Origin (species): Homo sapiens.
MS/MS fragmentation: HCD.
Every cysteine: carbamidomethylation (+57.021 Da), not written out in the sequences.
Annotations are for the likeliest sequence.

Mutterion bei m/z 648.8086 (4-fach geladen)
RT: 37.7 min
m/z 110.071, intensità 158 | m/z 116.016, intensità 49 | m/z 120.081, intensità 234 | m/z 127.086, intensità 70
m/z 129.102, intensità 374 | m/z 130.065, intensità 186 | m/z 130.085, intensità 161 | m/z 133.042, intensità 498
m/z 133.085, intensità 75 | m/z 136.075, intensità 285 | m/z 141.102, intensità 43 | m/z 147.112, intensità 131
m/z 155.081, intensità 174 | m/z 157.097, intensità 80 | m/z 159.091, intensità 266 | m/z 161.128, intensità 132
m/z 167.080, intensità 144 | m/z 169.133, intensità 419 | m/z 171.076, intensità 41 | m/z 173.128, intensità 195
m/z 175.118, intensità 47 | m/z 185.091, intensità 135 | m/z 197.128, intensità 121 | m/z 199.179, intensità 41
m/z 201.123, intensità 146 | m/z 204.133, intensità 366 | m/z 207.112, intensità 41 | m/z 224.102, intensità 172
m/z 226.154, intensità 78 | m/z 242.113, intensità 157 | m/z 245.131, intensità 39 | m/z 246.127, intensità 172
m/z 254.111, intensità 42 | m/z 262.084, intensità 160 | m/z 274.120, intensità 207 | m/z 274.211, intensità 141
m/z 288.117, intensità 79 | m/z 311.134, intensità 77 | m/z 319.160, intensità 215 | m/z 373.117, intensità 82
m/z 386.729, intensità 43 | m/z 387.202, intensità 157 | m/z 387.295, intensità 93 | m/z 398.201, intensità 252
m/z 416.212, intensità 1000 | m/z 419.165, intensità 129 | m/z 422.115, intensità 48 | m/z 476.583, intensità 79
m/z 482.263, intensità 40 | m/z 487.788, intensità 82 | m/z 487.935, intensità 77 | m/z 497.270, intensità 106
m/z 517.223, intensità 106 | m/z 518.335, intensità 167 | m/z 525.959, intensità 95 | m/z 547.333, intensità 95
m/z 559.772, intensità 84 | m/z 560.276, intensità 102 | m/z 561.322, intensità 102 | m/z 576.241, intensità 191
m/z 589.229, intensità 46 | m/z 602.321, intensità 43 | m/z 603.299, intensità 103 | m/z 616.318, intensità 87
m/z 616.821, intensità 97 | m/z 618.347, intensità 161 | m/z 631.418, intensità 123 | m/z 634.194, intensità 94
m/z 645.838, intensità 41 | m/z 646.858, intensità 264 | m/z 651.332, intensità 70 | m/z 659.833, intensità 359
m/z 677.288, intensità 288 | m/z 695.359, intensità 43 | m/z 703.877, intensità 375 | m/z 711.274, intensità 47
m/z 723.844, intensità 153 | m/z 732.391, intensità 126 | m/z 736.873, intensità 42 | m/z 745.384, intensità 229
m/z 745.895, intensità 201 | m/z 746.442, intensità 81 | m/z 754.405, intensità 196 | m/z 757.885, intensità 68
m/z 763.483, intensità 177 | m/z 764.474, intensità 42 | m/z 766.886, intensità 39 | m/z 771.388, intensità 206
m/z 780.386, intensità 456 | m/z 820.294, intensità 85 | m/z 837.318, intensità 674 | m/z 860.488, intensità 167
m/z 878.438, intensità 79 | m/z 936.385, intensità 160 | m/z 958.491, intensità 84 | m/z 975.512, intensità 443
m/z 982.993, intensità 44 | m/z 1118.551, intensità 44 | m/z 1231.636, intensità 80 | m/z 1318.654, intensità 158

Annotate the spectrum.
- y1 +K, 147.112
- y2 +G, 204.133
- y3 +N[Deamidated], 319.160
- y4 +P, 416.212
- y5 +C, 576.241
- y6 +T, 677.288
- y7 +C, 837.318
- y7^2+, 419.165
- y8 +V, 936.385
- y9^2+ +P, 517.223
- b2^2+ +KK, 129.102
- b8, 1118.551
- b8^2+, 559.772
- b9 +L, 1231.636
- b9^2+, 616.318
- b10 +S, 1318.654
- b10^2+, 659.833
- b13^2+ +PSG, 780.386
- b15^2+ +PV, 878.438
- y1-NH3, 130.085
- y4-H2O, 398.201
- y7-NH3, 820.294
- int. PSG-H2O, 224.102
- int. PSG, 242.113
- int. CPN[Deamidated], 373.117
- int. LCL, 387.202
- int. CTC, 422.115
- Imm-C(cam), 133.042
- Imm-W, 159.091
- b8^2+ isotope, 560.276
- b9^2+ isotope, 616.821

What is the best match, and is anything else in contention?
KKCEWLCLLSPSGPVCTCPN[Deamidated]GK (prob. 99%)

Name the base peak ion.
The peak at m/z 416.212 is the ion y4, which here means the last 4 residues (PNGK), charge 1+.